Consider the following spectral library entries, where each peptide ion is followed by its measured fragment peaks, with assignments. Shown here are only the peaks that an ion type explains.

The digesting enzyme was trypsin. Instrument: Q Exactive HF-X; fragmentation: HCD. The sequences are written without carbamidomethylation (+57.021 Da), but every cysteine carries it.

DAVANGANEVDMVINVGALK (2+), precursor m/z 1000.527
129.104; 14 = y1-H2O
130.088; 8 = y1-NH3
147.115; 20 = y1
159.079; 13 = a2
171.116; 10 = internal AV
186.090; 7 = internal AN
187.074; 60 = b2
228.138; 10 = internal IN
242.153; 7 = internal AVA
243.112; 18 = internal ANG
244.095; 9 = internal NE
258.149; 11 = a3
260.201; 17 = y2
285.160; 8 = internal VAN
286.144; 100 = b3
331.238; 10 = y3
342.184; 7 = internal VANG
343.164; 7 = internal NEV
357.184; 29 = b4
372.154; 8 = internal GANE
388.261; 81 = y4
454.198; 8 = b5-NH3
471.226; 12 = b5
487.331; 26 = y5
511.221; 28 = b6-NH3
528.245; 16 = b6
582.260; 21 = b7-NH3
584.353; 8 = y6-NH3
599.283; 11 = b7
601.376; 76 = y6
714.462; 70 = y7
813.535; 26 = y8
825.347; 14 = b9-NH3
842.372; 14 = b9
944.574; 31 = y9
1059.601; 85 = y10
1158.673; 54 = y11
1287.719; 23 = y12
1401.760; 42 = y13
1472.793; 13 = y14
1529.822; 26 = y15
1643.867; 16 = y16
Estimated confidence: 0.99